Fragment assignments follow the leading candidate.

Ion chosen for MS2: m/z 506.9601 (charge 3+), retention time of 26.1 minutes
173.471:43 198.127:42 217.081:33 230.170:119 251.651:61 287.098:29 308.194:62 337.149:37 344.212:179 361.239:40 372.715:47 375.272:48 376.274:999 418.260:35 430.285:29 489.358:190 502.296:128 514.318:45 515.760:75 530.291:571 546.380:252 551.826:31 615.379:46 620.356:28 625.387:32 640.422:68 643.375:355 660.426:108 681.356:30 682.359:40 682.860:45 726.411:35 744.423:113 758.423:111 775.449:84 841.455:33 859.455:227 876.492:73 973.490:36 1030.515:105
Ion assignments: {"376.27": "y1 +K(tmt)", "489.36": "y2 +L", "546.38": "y3 +G", "660.43": "y4 +N", "775.45": "y5 +D", "876.49": "y6 +T", "344.21": "b1 +(tmt)-N", "530.29": "b2 +W", "643.38": "b3 +L", "744.42": "b4 +T", "859.46": "b5 +D", "973.49": "b6 +N", "1030.52": "b7 +G", "758.42": "y5-NH3", "726.41": "b4-H2O", "502.30": "a2", "615.38": "a3", "217.08": "internal TD", "287.10": "internal DNG", "230.17": "intact tag"}
Best hit: (tmt)-NWLTDNGLK(tmt)
Estimated confidence: very strong, 99%
Competing matches: none in contention
Error: -1.5 ppm
Explained intensity: 81%
Source protein: Phosphoribosylaminoimidazole-succinocarboxamide synthase (CTHT_0064510, G0SEP7)
Organism: Chaetomium thermophilum

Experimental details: The analysed material came from Thermochaetoides thermophila. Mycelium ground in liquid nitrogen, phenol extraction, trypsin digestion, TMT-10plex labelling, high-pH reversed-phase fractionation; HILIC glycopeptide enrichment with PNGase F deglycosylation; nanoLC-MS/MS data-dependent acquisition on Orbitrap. Cleaved with trypsin. Data were collected with HCD fragmentation on Q Exactive Plus.